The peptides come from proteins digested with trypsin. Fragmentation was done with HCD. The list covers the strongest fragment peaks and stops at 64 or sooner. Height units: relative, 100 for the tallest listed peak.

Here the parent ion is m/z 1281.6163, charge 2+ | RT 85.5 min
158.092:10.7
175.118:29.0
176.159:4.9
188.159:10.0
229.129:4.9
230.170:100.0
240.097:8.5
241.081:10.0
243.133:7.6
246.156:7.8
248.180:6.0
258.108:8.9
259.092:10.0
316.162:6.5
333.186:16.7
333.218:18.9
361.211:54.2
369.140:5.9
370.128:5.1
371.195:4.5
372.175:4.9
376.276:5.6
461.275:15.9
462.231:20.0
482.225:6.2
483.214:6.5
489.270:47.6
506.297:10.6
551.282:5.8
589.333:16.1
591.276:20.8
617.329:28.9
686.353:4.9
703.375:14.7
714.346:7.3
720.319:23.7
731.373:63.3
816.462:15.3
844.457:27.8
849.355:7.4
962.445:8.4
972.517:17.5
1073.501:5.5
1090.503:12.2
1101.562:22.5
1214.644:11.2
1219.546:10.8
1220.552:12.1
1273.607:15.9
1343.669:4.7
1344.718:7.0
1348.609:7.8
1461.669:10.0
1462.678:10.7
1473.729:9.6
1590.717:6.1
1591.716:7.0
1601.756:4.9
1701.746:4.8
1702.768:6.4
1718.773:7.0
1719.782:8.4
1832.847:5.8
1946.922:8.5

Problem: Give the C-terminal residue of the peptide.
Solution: Arginine (R)

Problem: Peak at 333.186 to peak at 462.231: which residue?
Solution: The spacing comes out at 129.045. That corresponds to glutamate (E), residue mass 129.043.

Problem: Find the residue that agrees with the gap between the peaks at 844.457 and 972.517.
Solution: Spacing 128.060 -> glutamine (Q), residue mass 128.059.

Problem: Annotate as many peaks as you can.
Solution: y1 (175.118) | y2 (246.156) | y3 (333.186) | y4 (462.231) | y5 (591.276) | y6 (720.319) | y7 (849.355) | y8 (962.445) | y9 (1090.503) | y10 (1219.546) | y12 (1461.669) | y13 (1590.717) | y14 (1718.773) | b1 (361.211) | b2 (489.270) | b3 (617.329) | b4 (731.373) | b5 (844.457) | b6 (972.517) | b7 (1101.562) | b8 (1214.644) | y1-NH3 (158.092) | y2-NH3 (229.129) | y3-NH3 (316.162) | y14-NH3 (1701.746) | b4-NH3 (714.346) | a1 (333.218) | a2 (461.275) | a3 (589.333) | a4 (703.375) | a5 (816.462) | internal QE-H2O (240.097) | internal EE-H2O (241.081) | internal EL (243.133) | internal QE (258.108) | internal EE (259.092) | internal IQE (371.195) | internal ELE (372.175) | whole tag (230.170) | y10 M+1 (1220.552) | y12 M+1 (1462.678) | y13 M+1 (1591.716) | y14 M+1 (1719.782)

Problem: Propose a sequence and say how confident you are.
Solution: (tmt)-MQQNIQELEEQLEEEESAR
Estimated confidence: almost certain, 99%
Other candidates: none in contention

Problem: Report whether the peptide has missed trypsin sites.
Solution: No missed sites.